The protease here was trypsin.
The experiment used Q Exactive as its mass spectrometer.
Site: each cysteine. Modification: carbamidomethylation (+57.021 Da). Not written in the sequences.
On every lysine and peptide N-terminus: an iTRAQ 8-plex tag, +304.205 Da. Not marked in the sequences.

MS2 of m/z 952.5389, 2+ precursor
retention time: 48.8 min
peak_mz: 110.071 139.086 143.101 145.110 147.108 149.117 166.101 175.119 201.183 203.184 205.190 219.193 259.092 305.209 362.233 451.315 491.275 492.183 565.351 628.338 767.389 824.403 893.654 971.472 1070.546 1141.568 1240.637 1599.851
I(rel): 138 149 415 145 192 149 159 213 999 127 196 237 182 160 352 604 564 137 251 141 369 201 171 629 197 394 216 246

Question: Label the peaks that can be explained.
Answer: 971.47 = b6, 451.32 = y1, 491.28 = b2, 1141.57 = b8, 767.39 = b4, 362.23 = b1, 565.35 = y2, 1240.64 = b9, 824.40 = b5, 1070.55 = b7, 305.21 = whole tag

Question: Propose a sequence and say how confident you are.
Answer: GEFEGFVAVVNK (99%)

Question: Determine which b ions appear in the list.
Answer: b1, b2, b4, b5, b6, b7, b8 and b9.

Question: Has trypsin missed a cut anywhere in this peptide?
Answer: It has none.